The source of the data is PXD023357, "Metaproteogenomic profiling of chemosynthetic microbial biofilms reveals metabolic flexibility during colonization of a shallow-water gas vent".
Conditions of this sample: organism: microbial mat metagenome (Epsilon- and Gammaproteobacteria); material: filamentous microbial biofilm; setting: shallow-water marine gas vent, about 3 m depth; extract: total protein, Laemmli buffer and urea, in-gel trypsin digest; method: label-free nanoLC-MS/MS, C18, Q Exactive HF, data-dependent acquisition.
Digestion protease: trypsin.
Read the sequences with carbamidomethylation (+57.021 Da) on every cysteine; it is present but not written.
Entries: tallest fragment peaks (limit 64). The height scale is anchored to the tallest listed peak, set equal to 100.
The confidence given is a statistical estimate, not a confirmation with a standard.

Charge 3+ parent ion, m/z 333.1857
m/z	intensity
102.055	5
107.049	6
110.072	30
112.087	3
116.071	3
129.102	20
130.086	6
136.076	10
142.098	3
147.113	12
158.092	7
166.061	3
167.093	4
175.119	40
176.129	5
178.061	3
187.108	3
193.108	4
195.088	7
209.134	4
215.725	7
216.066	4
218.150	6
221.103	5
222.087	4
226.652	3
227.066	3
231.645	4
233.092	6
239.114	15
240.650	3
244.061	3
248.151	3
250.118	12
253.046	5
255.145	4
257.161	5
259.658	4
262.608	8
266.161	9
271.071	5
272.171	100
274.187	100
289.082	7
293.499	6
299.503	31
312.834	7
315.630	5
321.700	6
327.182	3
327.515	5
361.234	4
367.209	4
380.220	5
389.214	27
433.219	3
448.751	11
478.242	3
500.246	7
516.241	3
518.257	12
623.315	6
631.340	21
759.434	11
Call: THKLEDVR
ID confidence: 0.99
Mass error: +0.0 ppm; Intensity explained: 52%; Cleavages seen: 7 of 7; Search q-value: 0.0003; Neutral mass: 996.535 Da; Order not fixed by the main ion series: none
Matched peaks: y2 at 274.19 | y1 at 175.12 | y7+++ at 299.50 | immonium H at 110.07 | y3 at 389.21 | y5 at 631.34 | b2 at 239.11 | y4 at 518.26 | y6 at 759.43 | y7++ at 448.75 | internal HK at 266.16 | y4-H2O at 500.25 | y1-NH3 at 158.09 | y2-NH3 at 257.16 | y6++ at 380.22 | immonium E at 102.06 | b2-H2O at 221.10 | b4-H2O++ at 231.65 | b3 at 367.21 | b4++ at 240.65 | immonium R-NH3 at 112.09 | precursor-H2O+++ at 327.18